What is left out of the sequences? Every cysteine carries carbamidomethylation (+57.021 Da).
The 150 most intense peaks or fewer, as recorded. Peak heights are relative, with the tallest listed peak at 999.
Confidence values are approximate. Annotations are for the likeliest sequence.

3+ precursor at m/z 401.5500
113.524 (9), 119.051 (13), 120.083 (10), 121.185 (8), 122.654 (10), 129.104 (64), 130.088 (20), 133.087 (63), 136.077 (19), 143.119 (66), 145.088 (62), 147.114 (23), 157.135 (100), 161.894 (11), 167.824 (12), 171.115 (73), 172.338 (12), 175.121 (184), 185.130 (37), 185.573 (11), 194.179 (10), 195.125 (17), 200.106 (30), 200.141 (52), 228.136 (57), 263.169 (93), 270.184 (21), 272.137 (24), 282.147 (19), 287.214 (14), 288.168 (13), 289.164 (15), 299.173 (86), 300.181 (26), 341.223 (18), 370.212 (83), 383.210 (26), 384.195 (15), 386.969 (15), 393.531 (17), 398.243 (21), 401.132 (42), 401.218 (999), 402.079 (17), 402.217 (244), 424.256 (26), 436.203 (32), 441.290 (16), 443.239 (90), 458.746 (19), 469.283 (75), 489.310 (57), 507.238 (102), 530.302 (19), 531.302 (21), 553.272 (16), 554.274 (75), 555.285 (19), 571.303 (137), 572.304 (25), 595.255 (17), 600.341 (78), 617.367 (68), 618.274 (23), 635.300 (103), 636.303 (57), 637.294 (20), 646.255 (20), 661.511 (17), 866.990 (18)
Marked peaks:
y1	175.121
y5-CH4SO	571.303
y5	635.300
y4	507.238
y4-CH4SO	443.239
AVQ internal	299.173
AVQA internal	370.212
b5	469.283
b2	171.115
a2	143.119
y2(2+)	145.088
y5 13C	636.303
y3	436.203
y5-CH4SO 13C	572.304
y2-NH3	272.137
y5-NH3	618.274
b4	398.243
b3	270.184
a5	441.290
y2	289.164
Top candidate: VAVQAVQAM[+15.9949]NR - 0.99
Elemental formula: C49H87N17O16S
Mass error: +3.7 ppm
Protein: Guanylate kinase (GUK1, Q16774)
Protein positions: 86-96
Order taken from the database: V1-A2

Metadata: The analysed material came from Homo sapiens. Protein digestion was performed with trypsin. Note that fragmentation was by HCD.